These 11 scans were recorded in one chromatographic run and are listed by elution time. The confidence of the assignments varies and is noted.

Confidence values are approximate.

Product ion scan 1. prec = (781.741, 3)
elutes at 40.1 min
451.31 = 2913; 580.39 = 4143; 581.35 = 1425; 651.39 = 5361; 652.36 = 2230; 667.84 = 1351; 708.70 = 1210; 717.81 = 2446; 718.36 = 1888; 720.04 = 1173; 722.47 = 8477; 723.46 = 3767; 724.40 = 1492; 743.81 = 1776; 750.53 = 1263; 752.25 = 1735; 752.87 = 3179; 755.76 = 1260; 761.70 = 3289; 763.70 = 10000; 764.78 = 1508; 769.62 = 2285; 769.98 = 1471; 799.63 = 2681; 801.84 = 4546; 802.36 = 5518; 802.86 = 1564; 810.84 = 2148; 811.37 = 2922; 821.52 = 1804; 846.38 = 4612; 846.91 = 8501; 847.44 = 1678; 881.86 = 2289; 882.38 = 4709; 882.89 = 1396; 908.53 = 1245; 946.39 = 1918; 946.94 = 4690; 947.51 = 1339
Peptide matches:
- [TMTpro]-AHTAGSDTSGSGTSVAAEK[TMTpro] at M+1, very likely, 90%
PTMs: a TMTpro tag on the N-terminus and a TMTpro tag on K19
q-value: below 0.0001
Annotation: 846.91: b16^2+, 722.47: y4, 651.39: y3, 882.38: b17^2+, 946.94: b18^2+, 580.39: y2, 723.46: y4 iso1, 761.70: b14^2+, 451.31: y1, 717.81: b13^2+, 652.36: y3 iso1, 810.84: b15^2+, 821.52: y5, 581.35: y2 iso1, 908.53: y6

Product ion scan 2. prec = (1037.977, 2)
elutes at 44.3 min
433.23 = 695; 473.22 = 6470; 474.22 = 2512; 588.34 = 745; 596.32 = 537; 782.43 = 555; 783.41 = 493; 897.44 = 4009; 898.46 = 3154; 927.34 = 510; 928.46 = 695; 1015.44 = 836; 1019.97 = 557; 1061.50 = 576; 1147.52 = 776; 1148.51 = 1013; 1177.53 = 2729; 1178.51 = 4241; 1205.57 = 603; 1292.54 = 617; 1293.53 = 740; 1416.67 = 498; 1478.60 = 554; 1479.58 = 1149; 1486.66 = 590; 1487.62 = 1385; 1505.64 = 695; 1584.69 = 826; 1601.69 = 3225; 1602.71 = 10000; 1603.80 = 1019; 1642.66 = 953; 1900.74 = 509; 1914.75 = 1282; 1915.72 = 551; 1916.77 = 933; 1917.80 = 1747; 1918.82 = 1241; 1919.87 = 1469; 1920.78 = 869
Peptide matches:
- [TMTpro]-GAYGEDYSGPNADGGSPR at M+1, likely, 80%
- [TMTpro]-GAYGEDYSGPN[Deamidated]ADGGSPR, long shot, 10%
The 1 Da shift has two readings: isotope or deamidation.
Annotation (first sequence): 473.22: y5, 897.44: b6, 1601.69: b13, 1177.53: y12, 474.22: y5 iso1, 1584.69: b13-NH3, 1147.52: b8, 588.34: y6, 433.23: b2, 1292.54: y13, 1486.66: b12, 782.43: b5, 1478.60: y15, 596.32: b3, 927.34: y10

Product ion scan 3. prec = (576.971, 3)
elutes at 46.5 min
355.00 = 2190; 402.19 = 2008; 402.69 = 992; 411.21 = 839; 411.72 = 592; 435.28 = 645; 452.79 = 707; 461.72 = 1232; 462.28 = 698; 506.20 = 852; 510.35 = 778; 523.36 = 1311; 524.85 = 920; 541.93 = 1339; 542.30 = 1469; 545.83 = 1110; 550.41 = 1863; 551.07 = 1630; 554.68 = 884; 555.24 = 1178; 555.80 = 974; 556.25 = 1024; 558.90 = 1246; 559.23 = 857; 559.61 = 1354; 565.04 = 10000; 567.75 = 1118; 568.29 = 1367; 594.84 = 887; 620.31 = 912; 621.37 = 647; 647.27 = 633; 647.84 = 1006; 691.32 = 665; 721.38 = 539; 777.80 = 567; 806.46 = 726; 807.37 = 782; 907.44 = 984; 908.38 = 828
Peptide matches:
- [TMTpro]-STVGTATDANAM[Oxidation]LR at M+1, very likely, 90%
PTMs: a TMTpro tag on the N-terminus and oxidation on M12
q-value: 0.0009
Annotation: 461.72: b7^2+, 555.24: b9^2+, 545.83: b9-H2O^2+, 907.44: y8, 620.31: y5, 506.20: y4, 510.35: b8-H2O^2+, 806.46: y7, 452.79: b7-H2O^2+, 691.32: y6, 435.28: y3, 647.27: b11^2+

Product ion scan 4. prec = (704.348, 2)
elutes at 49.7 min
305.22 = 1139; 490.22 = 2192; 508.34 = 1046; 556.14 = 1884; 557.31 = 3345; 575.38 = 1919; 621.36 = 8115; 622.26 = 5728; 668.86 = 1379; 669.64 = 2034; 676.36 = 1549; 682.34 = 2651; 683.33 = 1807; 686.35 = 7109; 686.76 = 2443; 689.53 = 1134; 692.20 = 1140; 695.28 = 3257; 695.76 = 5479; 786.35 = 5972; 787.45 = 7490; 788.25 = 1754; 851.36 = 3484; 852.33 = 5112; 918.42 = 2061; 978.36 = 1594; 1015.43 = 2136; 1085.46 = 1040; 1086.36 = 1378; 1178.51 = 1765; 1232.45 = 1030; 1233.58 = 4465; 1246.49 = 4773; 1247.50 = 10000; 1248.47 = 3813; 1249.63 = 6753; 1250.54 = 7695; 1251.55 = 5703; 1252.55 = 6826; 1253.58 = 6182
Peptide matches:
- [TMTpro]-SNDTEYAFR at M+1, likely, 70%
Annotation: 621.36: b3, 786.35: y6, 695.76: precursor-NH3^2+, 851.36: b5, 1015.43: y8, 556.14: y4, 305.22: y2-NH3, 508.34: y8^2+, 1085.46: b7, 1232.45: b8

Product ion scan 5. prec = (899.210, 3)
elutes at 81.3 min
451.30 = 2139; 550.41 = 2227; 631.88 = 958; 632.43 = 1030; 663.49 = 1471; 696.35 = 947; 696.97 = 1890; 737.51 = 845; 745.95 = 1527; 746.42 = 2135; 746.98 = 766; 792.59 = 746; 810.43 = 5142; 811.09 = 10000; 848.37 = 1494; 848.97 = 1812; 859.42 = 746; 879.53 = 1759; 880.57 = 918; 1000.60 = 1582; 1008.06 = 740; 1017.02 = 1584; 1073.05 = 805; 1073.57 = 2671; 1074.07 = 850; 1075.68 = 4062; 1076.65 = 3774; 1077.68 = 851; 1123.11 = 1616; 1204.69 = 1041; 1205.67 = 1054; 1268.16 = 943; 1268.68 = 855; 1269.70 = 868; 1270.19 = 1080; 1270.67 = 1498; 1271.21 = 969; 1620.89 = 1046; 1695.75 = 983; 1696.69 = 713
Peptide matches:
- [TMTpro]-K[TMTpro]PISIDEVEPVSEIVK[TMTpro] at M+1, near certain, 99%
PTMs: a TMTpro tag on the N-terminus, a TMTpro tag on K1 and a TMTpro tag on K16
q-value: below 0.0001
Annotation: 810.43: b9^2+, 1075.68: y7, 1073.57: b14^2+, 550.41: y2, 451.30: y1, 746.42: b8^2+, 879.53: y5, 1123.11: b15^2+, 1017.02: b13^2+, 663.49: y3, 1204.69: y8, 631.88: b6^2+, 696.35: b7^2+, 880.57: y5 iso1, 737.51: b1, 859.42: b10^2+, 792.59: y4

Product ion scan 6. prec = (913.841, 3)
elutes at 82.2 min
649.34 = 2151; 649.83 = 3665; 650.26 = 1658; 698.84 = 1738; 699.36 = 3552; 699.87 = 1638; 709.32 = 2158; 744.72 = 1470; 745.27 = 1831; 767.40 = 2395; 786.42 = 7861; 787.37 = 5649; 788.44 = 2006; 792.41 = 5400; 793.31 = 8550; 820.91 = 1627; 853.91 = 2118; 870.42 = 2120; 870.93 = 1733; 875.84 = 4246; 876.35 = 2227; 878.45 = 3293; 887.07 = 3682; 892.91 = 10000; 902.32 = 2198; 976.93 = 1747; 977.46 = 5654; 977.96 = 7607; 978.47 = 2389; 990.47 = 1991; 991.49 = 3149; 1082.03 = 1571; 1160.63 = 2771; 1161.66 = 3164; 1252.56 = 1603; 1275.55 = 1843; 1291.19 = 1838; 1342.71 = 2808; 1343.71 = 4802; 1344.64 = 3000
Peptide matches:
- [TMTpro]-LGAVDTSVLHVGEGVVDPQSTVVR at M+1, toss-up, 45%
Annotation: 786.42: y7, 977.46: b17^2+, 792.41: b13^2+, 649.83: b10^2+, 1342.71: y13, 1160.63: b9, 870.42: b15^2+, 990.47: y19^2+, 698.84: y20^3+ or b11^2+, 820.91: b14^2+

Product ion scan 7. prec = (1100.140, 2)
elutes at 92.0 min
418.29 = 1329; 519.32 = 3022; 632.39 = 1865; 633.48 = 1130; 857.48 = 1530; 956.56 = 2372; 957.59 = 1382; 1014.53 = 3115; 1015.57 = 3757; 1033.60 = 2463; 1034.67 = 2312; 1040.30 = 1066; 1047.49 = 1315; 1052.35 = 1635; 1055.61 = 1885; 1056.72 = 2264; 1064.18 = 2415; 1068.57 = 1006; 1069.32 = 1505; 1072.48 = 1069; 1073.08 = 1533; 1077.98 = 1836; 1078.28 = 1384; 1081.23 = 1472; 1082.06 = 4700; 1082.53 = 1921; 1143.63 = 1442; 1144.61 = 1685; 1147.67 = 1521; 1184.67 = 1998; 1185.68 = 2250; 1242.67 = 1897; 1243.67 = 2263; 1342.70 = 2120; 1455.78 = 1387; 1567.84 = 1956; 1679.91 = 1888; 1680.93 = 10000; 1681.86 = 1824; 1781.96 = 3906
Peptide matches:
- [TMTpro]-LTPQLVVEPVADVSGTLR at M+1, very likely, 90%
PTMs: a TMTpro tag on the N-terminus
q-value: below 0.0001
Annotation: 1014.53: y10, 519.32: b2, 956.56: b6, 1184.67: b8, 1242.67: y12, 1679.91: y16, 1055.61: b7, 632.39: y6, 857.48: b5, 1143.63: y11, 957.59: b6 iso1, 418.29: b1

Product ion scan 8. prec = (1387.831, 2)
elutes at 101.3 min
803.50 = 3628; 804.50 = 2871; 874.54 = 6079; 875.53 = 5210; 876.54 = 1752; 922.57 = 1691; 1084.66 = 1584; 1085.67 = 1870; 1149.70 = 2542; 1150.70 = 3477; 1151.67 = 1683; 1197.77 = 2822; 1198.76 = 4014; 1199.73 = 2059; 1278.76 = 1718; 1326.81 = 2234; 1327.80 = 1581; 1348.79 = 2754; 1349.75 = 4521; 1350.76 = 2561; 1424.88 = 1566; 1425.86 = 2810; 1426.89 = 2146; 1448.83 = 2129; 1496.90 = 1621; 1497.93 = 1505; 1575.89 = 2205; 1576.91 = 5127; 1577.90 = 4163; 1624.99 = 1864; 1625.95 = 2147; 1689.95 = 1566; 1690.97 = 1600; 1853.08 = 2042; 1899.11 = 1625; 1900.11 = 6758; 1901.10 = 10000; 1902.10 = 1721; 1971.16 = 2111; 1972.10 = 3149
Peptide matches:
- [TMTpro]-LSGLQAPLLGAVAQ[Deamidated]GAVEQTLK[TMTpro] at M+1, very likely, 85%
PTMs: a TMTpro tag on the N-terminus, deamidation on Q14 and a TMTpro tag on K22
Annotation: 1900.11: y16, 874.54: b6, 1576.91: y13, 1349.75: y10, 1577.90: y13 iso1, 803.50: b5, 1972.10: y17 iso1, 1197.77: b9, 1350.76: y10 iso1, 1149.70: y8, 1625.95: b14 iso1, 1448.83: y11, 1971.16: y17, 1624.99: b14, 1278.76: y9, 922.57: y5, 1690.97: y14 iso1, 1084.66: b8, 1424.88: b12, 1689.95: y14

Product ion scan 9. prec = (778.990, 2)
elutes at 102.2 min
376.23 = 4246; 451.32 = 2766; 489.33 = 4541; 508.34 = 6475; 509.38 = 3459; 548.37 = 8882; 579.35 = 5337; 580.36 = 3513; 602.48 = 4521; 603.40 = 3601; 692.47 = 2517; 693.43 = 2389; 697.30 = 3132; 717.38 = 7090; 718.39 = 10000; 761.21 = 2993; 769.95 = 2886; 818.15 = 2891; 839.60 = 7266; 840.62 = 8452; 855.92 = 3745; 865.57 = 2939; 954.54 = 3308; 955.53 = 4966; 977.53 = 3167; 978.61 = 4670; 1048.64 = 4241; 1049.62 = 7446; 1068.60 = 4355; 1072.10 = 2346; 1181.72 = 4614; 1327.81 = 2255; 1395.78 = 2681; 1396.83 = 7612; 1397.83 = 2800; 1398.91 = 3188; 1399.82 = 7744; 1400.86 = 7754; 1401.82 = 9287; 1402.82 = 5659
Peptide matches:
- [TMTpro]-ALLDFLAGK[TMTpro] at M+1, near certain, 99%
PTMs: a TMTpro tag on the N-terminus and a TMTpro tag on K9
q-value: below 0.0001
Annotation: 839.60: y5, 717.38: b4, 508.34: y2, 579.35: y3, 489.33: b2, 602.48: b3, 376.23: b1, 1048.64: b7, 954.54: y6, 977.53: b6, 451.32: y1, 692.47: y4

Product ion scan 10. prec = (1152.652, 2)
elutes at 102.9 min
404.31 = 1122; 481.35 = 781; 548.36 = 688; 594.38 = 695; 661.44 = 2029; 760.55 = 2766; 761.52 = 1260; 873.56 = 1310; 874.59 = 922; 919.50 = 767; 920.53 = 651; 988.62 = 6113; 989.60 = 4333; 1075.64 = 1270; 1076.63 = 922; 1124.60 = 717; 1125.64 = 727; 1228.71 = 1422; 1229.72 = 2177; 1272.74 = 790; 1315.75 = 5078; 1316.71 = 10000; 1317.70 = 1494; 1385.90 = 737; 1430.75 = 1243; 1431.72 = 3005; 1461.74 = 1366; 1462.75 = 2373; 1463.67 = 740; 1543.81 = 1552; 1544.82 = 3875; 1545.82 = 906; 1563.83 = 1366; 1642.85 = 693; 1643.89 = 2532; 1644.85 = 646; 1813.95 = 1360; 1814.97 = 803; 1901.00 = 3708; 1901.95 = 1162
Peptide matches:
- [TMTpro]-VSGLVLDSPVLNWETTLR at M+1, near certain, 98%
PTMs: a TMTpro tag on the N-terminus
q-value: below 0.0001
Annotation: 988.62: b7, 1315.75: y11, 989.60: b7 iso1, 760.55: b5, 661.44: b4, 1543.81: y13, 1228.71: y10, 1813.95: b14, 873.56: b6, 1075.64: b8, 761.52: b5 iso1, 1430.75: y12, 404.31: b1, 874.59: b6 iso1, 1076.63: b8 iso1, 1814.97: b14 iso1, 919.50: y7, 1642.85: y14, 548.36: b3

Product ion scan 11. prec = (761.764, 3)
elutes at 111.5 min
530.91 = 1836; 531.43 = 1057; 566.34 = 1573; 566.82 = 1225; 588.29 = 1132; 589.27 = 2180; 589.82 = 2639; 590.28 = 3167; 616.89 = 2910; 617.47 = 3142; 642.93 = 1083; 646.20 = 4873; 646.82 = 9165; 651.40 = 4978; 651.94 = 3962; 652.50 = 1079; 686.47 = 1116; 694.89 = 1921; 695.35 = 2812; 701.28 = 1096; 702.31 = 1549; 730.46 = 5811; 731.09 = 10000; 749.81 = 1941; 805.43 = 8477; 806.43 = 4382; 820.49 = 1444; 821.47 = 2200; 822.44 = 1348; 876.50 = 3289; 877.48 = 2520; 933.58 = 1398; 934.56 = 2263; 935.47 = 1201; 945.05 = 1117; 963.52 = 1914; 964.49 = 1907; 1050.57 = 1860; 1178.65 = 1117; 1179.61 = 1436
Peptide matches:
- [TMTpro]-MLLTLLAATSSAPEIAGYR at M+1, toss-up, 60%
Annotation: 805.43: y7, 730.46: b12-H2O^2+, 651.40: b10-H2O^2+, 806.43: y7 iso1, 876.50: y8, 616.89: b9^2+, 694.89: b11-H2O^2+ or y14-H2O^2+, 963.52: y9, 1050.57: y10

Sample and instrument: The material is from Streptomyces formicae. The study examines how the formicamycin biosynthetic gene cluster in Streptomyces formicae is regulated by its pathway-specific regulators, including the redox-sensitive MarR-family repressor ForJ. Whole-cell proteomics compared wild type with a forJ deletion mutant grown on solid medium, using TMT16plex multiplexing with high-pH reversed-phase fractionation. Sample conditions: material: whole-cell biomass; medium: SFM agar; time: 5 days growth. enzyme=trypsin. Spectra from Orbitrap Eclipse, fragmentation method CID. Fragments were measured at unit resolution, so match them within 0.5 m/z.